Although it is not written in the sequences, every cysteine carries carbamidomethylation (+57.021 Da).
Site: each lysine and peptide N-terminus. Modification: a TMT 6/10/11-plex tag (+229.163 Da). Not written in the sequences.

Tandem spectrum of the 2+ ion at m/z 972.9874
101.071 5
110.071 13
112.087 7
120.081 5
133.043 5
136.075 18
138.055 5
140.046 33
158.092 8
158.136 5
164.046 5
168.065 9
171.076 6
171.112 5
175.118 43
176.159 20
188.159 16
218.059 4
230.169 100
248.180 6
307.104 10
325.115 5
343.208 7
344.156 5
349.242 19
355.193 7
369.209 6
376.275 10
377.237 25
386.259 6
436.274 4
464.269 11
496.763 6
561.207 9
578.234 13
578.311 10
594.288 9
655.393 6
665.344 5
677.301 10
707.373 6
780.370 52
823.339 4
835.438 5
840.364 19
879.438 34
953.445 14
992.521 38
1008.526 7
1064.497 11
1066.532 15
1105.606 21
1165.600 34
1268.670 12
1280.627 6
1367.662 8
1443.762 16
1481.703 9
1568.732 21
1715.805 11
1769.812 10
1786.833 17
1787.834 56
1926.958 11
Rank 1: FSNSDVIIYVGCGER - 99%
Modifications: only the fixed ones
Chemical formula: C82[13C]4H134N21[15N]O27S
Calculated monoisotopic mass: 1943.9614 Da
Mass error: -0.6 ppm
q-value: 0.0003
From protein: H(+)-transporting two-sector ATPase (NEMVEDRAFT_v1g246966, A7SRN1)
Precursor neutral mass: 1943.960 Da
What each peak is: 175.12: y1 +R | 578.23: y5 | 677.30: y6 +V | 840.36: y7 +Y | 953.45: y8 +I | 1066.53: y9 +I | 1165.60: y10 +V | 1280.63: y11 +D | 1367.66: y12 +S | 1481.70: y13 +N | 1568.73: y14 +S | 377.24: b1 +F | 464.27: b2 +S | 578.31: b3 +N | 665.34: b4 +S | 780.37: b5 +D | 879.44: b6 +V | 992.52: b7 +I | 1105.61: b8 +I | 1268.67: b9 +Y | 158.09: y1-NH3 | 344.16: y3-NH3 | 561.21: y5-NH3 | 823.34: y7-NH3 | 349.24: a1 | 436.27: a2 | 218.06: int GC | 112.09: imm. R-NH3 | 120.08: imm. F | 133.04: imm. C(cam) | 136.08: imm. Y | 230.17: intact tag

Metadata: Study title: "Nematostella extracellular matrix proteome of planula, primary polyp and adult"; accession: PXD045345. The sample was obtained from Nematostella vectensis. Recorded for this sample: material: decellularized mesoglea (extracellular matrix). The peptides result from digestion with trypsin. Data were collected on Q Exactive.